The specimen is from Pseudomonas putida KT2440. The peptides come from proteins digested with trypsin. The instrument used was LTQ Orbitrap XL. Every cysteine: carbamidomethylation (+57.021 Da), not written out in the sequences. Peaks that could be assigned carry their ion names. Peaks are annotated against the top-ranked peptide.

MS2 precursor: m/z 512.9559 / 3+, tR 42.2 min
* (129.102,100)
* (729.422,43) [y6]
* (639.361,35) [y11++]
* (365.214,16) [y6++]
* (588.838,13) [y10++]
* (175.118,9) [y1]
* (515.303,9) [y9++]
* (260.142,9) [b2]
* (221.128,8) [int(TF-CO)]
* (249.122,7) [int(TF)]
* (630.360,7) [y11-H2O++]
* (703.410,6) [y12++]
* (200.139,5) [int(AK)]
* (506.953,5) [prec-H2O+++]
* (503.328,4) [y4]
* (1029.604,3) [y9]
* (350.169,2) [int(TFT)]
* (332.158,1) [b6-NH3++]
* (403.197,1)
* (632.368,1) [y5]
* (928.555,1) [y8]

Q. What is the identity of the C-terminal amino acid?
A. Arginine, R.

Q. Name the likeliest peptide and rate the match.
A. MKTFTAKPETVKR (99%)

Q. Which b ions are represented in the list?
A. b2.

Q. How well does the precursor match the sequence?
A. Calculated m/z 512.9571 implies an error of -2.3 ppm.